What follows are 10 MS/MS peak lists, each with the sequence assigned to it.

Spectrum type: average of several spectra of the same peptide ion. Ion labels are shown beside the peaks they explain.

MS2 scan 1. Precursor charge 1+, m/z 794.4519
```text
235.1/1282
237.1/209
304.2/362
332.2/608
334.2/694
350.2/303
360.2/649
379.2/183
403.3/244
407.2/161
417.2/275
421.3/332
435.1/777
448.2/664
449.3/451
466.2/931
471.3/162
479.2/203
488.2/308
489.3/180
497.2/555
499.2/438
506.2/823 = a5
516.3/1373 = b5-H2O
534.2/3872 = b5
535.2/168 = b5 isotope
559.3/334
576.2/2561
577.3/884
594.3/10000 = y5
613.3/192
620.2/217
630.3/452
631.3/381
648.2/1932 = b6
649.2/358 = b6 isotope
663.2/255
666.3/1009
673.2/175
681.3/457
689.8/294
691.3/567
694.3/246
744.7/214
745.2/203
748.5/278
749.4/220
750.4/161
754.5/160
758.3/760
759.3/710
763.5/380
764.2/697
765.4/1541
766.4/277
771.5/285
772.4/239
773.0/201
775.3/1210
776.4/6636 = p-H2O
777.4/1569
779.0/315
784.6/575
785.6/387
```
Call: ISPHVNK
Certainty: firm
Other possibilities: none
Bond coverage: 3 of 6; Source protein: Small ribosomal subunit protein uS10 (rpsJ, P0A7R5); Order not fixed by the main ion series: I1-S2, P3-V5

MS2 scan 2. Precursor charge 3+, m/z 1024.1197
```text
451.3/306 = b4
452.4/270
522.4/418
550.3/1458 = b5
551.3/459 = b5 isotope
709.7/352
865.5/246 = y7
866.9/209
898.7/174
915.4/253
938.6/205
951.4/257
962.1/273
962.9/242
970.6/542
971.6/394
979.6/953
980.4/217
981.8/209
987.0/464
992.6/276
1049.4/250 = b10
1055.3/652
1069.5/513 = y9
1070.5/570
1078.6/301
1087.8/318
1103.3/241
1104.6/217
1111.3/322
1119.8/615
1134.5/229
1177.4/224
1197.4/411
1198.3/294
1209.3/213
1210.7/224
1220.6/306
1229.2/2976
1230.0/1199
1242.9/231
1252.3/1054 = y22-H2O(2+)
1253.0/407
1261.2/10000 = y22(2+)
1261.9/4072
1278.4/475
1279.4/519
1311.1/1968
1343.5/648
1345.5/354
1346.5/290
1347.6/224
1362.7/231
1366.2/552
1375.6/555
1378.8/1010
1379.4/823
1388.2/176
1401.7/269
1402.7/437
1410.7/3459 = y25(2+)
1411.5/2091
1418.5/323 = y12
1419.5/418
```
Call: IHAEVPADESPEM(+15.99)TEGYEGFYHLASM(+15.99)K
Certainty: firm
Other possibilities: none
Bond coverage: 7 of 26; Source protein: Peptidase T (pepT, P29745); Order not fixed by the main ion series: I1-H2, A3-E4, P6-S10, P11-E15, G16-E18, G19-F20, Y21-K27

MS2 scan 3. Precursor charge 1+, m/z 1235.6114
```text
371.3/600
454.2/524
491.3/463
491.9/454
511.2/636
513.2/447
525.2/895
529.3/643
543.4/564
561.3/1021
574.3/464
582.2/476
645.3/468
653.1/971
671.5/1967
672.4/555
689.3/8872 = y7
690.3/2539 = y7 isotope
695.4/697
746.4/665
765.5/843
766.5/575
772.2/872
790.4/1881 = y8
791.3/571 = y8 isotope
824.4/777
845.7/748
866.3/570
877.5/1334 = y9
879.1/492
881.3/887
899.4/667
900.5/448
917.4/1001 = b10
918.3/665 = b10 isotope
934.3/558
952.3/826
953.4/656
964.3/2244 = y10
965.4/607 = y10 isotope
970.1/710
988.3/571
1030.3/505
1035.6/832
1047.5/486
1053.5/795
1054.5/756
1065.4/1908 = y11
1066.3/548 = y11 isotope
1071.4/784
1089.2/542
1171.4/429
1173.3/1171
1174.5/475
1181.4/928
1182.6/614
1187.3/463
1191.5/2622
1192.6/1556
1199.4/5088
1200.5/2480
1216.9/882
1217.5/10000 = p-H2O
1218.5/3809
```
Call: GLTSSTPTGDATK
Certainty: firm
Other possibilities: none
Bond coverage: 6 of 12; Source protein: Acyl-coenzyme A dehydrogenase (fadE, Q47146); Order not fixed by the main ion series: G1-L2, P7-D10, A11-K13

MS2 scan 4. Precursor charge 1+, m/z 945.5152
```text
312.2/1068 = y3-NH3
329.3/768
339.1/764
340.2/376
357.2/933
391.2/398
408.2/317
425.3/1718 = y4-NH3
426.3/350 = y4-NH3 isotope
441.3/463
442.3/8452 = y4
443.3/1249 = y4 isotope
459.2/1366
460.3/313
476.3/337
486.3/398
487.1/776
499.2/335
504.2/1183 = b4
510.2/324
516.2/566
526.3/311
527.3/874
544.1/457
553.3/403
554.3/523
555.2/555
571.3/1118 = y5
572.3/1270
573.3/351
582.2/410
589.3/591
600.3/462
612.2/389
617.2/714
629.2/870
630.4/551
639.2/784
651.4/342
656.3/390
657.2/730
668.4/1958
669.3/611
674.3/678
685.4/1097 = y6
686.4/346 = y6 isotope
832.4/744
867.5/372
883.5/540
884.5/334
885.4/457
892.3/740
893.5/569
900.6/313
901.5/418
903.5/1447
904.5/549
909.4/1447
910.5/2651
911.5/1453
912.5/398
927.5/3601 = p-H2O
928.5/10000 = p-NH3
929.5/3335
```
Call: LFNELGPR
Certainty: firm
Other possibilities: none
Bond coverage: 3 of 7; Source protein: Large ribosomal subunit protein bL17 (rplQ, P0AG44); Order not fixed by the main ion series: L1-F2, L5-R8

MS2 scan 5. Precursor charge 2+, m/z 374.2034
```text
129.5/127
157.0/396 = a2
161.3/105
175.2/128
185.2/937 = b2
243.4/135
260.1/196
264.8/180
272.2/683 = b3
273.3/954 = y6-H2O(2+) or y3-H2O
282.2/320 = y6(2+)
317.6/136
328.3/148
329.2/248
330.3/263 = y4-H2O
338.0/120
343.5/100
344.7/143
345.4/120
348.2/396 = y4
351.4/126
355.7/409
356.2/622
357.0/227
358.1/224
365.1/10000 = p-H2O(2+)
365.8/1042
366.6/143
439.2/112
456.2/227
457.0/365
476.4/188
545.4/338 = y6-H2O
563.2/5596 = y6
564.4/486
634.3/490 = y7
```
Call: LASQGSGK
Certainty: firm
Other possibilities: none
Bond coverage: 4 of 7; Source protein: Biosynthetic arginine decarboxylase (speA, P21170); Order not fixed by the main ion series: G5-K8

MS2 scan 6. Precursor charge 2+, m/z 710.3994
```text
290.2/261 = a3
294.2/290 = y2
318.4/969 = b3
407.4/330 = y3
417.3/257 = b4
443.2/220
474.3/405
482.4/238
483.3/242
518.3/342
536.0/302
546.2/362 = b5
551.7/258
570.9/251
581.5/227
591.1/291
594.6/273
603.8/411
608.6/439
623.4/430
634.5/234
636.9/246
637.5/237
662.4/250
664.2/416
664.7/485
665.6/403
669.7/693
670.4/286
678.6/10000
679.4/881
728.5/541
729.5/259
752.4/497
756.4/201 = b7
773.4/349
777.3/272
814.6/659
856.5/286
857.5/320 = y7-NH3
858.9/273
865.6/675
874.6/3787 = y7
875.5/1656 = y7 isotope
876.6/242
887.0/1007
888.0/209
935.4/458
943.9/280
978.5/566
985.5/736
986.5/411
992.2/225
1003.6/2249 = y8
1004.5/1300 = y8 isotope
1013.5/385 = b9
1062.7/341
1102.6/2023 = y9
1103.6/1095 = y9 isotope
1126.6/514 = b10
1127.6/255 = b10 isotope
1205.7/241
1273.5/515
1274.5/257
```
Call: M(+15.99)GLVEPLKELFK
Certainty: firm
Other possibilities: none
Bond coverage: 6 of 11; Source protein: GMP synthase [glutamine-hydrolyzing] (guaA, P04079); Order not fixed by the main ion series: M1-L3, P6-L7, K8-E9, F11-K12

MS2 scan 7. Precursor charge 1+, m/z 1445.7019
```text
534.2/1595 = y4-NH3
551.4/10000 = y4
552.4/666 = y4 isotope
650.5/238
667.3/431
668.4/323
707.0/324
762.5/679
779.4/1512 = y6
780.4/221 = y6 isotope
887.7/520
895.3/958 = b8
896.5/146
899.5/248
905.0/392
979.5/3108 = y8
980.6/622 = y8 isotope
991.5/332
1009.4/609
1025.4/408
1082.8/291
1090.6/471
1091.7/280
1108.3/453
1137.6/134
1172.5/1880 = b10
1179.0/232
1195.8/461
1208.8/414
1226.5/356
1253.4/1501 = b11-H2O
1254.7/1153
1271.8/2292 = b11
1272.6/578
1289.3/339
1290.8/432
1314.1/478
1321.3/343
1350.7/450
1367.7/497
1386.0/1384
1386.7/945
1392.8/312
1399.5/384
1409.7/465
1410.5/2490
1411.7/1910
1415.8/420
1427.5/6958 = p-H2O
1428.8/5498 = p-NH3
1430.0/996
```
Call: HLSEAEIDNYVR
Certainty: firm
Other possibilities: none
Bond coverage: 5 of 11; Source protein: 7-methyl-GTP pyrophosphatase (yceF, P0A729); Order not fixed by the main ion series: H1-E4, A5-E6, I7-D8, N9-Y10

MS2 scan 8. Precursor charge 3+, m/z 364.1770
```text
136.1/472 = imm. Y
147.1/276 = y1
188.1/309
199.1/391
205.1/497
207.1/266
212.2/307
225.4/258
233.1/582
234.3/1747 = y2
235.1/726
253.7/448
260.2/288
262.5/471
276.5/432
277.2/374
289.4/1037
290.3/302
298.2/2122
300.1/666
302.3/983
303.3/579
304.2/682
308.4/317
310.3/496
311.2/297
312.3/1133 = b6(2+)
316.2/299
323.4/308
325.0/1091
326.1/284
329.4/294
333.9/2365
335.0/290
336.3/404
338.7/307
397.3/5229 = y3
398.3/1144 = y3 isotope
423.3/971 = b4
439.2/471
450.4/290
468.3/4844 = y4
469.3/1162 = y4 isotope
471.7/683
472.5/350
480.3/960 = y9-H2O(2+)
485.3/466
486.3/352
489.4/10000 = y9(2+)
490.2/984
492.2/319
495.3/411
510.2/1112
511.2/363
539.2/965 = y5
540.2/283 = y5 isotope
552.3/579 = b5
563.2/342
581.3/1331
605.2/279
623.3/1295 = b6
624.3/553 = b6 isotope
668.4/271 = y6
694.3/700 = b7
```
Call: LGHDEAAYSK
Certainty: firm
Other possibilities: none
Bond coverage: 7 of 9; Source protein: Peptidoglycan-associated lipoprotein (pal, P0A912); Order not fixed by the main ion series: G2-D4

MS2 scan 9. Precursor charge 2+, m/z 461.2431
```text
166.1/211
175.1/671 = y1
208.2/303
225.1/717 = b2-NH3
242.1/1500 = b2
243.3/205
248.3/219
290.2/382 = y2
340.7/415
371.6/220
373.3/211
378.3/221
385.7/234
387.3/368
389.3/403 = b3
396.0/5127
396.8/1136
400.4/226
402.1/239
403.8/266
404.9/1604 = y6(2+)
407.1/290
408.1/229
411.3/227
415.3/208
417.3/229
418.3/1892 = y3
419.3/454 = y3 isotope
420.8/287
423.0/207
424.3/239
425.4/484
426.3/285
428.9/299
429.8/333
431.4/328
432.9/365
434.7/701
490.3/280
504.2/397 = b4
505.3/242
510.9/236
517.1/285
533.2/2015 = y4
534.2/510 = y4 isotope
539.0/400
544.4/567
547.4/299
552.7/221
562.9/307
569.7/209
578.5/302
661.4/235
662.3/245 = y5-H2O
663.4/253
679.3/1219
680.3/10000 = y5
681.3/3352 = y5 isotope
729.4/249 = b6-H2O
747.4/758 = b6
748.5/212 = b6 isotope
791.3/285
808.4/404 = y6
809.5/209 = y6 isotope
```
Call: IQFDKDR
Certainty: firm
Other possibilities: none
Bond coverage: 6 of 6; Source protein: Ribonucleoside-diphosphate reductase 2 subunit alpha (nrdE, P39452); Order not fixed by the main ion series: none

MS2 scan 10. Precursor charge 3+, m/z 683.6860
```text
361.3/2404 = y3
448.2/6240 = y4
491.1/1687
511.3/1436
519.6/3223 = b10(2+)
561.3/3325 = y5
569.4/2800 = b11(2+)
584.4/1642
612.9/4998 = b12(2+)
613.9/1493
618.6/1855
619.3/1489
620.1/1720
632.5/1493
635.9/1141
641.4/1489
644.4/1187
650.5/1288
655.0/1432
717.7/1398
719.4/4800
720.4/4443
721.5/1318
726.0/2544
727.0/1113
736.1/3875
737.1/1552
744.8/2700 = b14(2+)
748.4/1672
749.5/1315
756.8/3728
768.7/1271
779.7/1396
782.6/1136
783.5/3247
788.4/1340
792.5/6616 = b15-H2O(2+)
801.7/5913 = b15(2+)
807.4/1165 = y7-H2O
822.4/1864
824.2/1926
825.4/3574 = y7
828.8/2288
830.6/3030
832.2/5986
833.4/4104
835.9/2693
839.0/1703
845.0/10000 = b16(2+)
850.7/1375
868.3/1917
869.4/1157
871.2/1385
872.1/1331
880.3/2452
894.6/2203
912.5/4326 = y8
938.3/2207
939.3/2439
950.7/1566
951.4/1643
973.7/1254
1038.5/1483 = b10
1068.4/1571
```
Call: HM(+15.99)LNALTALGVSYTLSADR
Certainty: firm
Other possibilities: none
Bond coverage: 6 of 18; Source protein: 3-phosphoshikimate 1-carboxyvinyltransferase (aroA, P0A6D3); Order not fixed by the main ion series: H1-G10, Y13-T14, A17-R19

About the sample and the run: The specimen is from Escherichia coli. MS/MS fragmentation: CID. Fragments were measured at unit resolution, so match them within 0.5 m/z.